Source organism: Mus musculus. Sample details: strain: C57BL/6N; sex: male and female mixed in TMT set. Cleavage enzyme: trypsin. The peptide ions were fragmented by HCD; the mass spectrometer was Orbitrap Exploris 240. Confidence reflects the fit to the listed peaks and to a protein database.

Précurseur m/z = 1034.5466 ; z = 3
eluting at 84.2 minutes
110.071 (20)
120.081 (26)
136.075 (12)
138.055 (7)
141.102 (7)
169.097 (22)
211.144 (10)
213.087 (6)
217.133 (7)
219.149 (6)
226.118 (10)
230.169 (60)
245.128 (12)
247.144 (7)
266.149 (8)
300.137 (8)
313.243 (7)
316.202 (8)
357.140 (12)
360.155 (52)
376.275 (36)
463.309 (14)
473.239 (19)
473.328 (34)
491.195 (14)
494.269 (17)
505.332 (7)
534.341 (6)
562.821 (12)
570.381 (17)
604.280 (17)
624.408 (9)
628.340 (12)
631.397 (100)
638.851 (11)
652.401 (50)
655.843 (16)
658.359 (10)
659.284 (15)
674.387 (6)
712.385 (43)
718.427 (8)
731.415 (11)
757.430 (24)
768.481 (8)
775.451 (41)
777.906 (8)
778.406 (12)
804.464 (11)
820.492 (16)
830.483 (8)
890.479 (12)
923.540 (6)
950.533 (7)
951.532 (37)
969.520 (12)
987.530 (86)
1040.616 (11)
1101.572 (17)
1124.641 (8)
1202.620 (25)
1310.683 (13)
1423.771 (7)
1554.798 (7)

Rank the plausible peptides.
FFK[TMT6plex]PAMPFDLMVFVTNPDGSPASK[TMT6plex], secure

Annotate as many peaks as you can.
120.08 imm F, 141.10 int. PA-CO, 169.10 int. PA, 213.09 int. PD, 217.13 int. PF-CO, 219.15 int. VF-CO, 230.17 tag ion, 245.13 int. PF, 247.14 int. VF, 300.14 int. PAM, 316.20 y4²⁺, 357.14 int. PDGS, 360.16 int. PFD, 376.28 y1, 463.31 y2, 473.24 int. PFDL, 491.20 int. MPFD, 494.27 y8²⁺, 505.33 int. FK[TMT6plex], 534.34 y3, 604.28 int. PFDLM, 624.41 a3, 631.40 y4, 652.40 b3, 655.84 b9²⁺, 659.28 int. PAMPFD, 712.39 b10²⁺, 718.43 y5, 775.45 y6, 777.91 b11²⁺, 778.41 b11²⁺+i, 820.49 b5, 890.48 y7, 923.54 a6, 951.53 b6, 969.52 y8-H2O, 987.53 y8, 1101.57 y9, 1202.62 y10, 1310.68 b9, 1423.77 b10, 1554.80 b11